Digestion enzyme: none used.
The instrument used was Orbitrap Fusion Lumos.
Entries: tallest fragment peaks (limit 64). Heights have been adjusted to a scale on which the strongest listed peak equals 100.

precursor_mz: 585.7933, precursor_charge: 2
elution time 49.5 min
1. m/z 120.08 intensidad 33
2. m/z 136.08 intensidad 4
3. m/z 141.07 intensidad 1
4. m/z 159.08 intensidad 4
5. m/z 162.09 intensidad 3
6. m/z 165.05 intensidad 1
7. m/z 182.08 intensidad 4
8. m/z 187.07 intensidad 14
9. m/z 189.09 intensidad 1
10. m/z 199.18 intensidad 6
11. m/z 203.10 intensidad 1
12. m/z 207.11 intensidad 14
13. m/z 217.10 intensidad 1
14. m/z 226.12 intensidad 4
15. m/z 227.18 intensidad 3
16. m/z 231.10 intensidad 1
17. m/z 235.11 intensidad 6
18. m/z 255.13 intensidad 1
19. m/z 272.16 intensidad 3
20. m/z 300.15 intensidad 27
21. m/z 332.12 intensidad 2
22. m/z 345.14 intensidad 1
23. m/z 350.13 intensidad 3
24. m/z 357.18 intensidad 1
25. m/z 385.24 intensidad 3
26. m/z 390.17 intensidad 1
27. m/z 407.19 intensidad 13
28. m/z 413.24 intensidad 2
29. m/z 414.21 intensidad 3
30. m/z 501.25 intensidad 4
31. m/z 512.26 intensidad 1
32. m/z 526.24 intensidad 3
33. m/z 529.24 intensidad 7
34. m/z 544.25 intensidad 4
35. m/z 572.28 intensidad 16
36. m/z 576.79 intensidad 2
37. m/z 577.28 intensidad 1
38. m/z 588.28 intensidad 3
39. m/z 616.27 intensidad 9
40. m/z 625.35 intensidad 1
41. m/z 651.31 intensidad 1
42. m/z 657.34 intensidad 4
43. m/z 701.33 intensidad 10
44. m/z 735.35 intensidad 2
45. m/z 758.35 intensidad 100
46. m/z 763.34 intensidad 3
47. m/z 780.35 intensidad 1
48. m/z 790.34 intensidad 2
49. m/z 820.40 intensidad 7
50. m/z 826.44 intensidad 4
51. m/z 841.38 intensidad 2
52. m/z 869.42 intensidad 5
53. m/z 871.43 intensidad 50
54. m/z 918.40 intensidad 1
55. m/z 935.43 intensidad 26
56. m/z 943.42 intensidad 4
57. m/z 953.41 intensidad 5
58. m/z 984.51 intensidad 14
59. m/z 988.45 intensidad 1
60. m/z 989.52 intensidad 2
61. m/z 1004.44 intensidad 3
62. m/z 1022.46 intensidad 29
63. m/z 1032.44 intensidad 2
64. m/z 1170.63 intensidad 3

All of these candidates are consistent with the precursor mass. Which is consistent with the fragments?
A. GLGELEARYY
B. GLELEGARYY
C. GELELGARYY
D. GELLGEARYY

D. Counting the matched b and y ions gives 8 for A, 10 for B, 10 for C and 12 for D.

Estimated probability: 99%
Ions assigned: 136.08 (Y immonium) | 159.08 (a2) | 182.08 (y1) | 187.07 (b2) | 199.18 (int LL-CO) | 227.18 (int LL) | 272.16 (a3) | 300.15 (b3) | 345.14 (y2) | 385.24 (a4) | 413.24 (b4) | 414.21 (int GEAR) | 501.25 (y3) | 572.28 (y4) | 576.79 (precursor-H2O++) | 577.28 (precursor-NH3++) | 701.33 (y5) | 758.35 (y6) | 826.44 (b8) | 871.43 (y7) | 984.51 (y8)
Probable second peptide in the scan: FSDYLHPQY, charge 2, m/z 585.27; its peaks: 235.11 (b2) | 350.13 (b3) | 407.19 (y3) | 544.25 (y4) | 657.34 (y5) | 763.34 (b6) | 820.40 (y6) | 935.43 (y7) | 988.45 (b8) | 1022.46 (y8)